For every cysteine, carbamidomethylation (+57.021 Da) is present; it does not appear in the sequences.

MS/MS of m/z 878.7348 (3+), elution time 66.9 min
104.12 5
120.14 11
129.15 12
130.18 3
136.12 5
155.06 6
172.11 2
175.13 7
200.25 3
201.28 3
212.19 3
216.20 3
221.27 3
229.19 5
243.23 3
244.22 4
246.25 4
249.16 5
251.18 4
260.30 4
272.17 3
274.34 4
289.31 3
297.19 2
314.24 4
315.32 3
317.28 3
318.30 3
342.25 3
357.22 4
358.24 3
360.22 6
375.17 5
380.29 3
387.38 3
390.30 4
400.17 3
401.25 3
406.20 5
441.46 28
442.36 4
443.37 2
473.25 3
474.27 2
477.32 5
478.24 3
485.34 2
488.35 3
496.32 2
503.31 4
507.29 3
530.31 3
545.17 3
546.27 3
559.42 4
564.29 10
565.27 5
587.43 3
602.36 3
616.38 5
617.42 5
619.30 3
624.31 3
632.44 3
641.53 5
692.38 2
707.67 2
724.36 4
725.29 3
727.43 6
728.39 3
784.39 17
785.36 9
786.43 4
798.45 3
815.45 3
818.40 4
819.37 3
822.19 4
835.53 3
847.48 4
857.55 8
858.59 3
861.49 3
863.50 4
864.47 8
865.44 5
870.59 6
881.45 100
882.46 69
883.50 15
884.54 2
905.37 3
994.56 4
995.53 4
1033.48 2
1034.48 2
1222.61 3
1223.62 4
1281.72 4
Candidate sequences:
1. MKDELSNSQTFMGGNIPGYSSTNR - 0.98
Formula: C109H172N32O40S2
Monoisotopic mass: 2633.1850 Da
Mass error: -0.9 ppm
Matched intensity: 54%
Measured neutral mass: 2633.183 Da
Order not fixed by the main ion series: M1-D3, E4-L5, S6-N7, T10-M12, G13-N15, T22-N23
Interpreted peaks: 120.14 [immonium F] | 136.12 [immonium Y] | 175.13 [y1] | 272.17 [y2-17] | 357.22 [b3-18] | 375.17 [b3] | 390.30 [y3] | 441.46 [y8^2+] | 477.32 [y4] | 546.27 [y5-18] | 564.29 [y5] | 565.27 [y5 isotope] | 617.42 [b5] | 727.43 [y6] | 728.39 [y6 isotope] | 784.39 [y7] | 785.36 [y7 isotope] | 818.40 [b7] | 864.47 [y8-17] | 881.45 [y8] | 882.46 [y8 isotope] | 905.37 [b8] | 994.56 [y9] | 1033.48 [b9] | 1222.61 [y12]

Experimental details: Conditions of this sample: organism: Salmonella enterica serovar Typhimurium; material: cells; medium: M9CA medium with glucose. Protease: trypsin. Spectra were acquired on Orbitrap Fusion Lumos. Fragment tolerance: 0.5 m/z.